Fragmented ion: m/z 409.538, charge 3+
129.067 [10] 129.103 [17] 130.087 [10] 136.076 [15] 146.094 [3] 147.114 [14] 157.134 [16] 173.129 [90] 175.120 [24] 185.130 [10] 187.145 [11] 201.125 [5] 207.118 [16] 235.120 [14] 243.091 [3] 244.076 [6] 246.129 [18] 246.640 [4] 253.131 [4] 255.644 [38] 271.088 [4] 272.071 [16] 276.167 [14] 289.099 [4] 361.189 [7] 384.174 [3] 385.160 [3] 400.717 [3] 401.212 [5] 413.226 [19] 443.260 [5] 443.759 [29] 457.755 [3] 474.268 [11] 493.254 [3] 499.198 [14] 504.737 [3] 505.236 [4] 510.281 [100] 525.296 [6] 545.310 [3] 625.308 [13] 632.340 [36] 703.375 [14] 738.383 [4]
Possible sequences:
- SLQC[Carbamidomethyl]IDPHTR 99%
Modified residues: carbamidomethylation on C4 | Chemical formula: C50H83N17O17S | Monoisotopic mass: 1225.5874 Da | Matched intensity: 55% | Cleavages seen: 7 of 9 | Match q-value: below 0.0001 | Stretches of unproven order: S1-L2, Q3-C4
Fragment annotation:
129.067 [10](n/a) 129.103 [17](n/a) 130.087 [10](n/a) 136.076 [15](n/a) 146.094 [3](n/a) 147.114 [14](n/a) 157.134 [16](n/a) 173.129 [90](a2+) 175.120 [24](y1+) 185.130 [10](n/a) 187.145 [11](n/a) 201.125 [5](b2+) 207.118 [16](y3++) 235.120 [14](int PH) 243.091 [3](n/a) 244.076 [6](n/a) 246.129 [18](n/a) 246.640 [4](y4-H2O++) 253.131 [4](n/a) 255.644 [38](y4++) 271.088 [4](n/a) 272.071 [16](n/a) 276.167 [14](y2+) 289.099 [4](int QC[Carbamidomethyl]) 361.189 [7](y6-NH3++) 384.174 [3](n/a) 385.160 [3](n/a) 400.717 [3](n/a) 401.212 [5](n/a) 413.226 [19](y3+) 443.260 [5](n/a) 443.759 [29](n/a) 457.755 [3](n/a) 474.268 [11](n/a) 493.254 [3](y4-NH3+) 499.198 [14](n/a) 504.737 [3](y8-H2O++) 505.236 [4](y8-NH3++) 510.281 [100](y4+) 525.296 [6](n/a) 545.310 [3](n/a) 625.308 [13](y5+) 632.340 [36](n/a) 703.375 [14](n/a) 738.383 [4](y6+)

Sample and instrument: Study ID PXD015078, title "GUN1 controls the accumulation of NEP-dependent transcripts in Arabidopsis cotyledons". Source species: Arabidopsis thaliana. Conditions of this sample: strain: Col-0; genotype: wild type; material: seedlings (cotyledons); treatment: lincomycin; time: 6 days after sowing; extract: soluble protein fraction. Proteolysis was carried out with trypsin. Acquired on Q Exactive.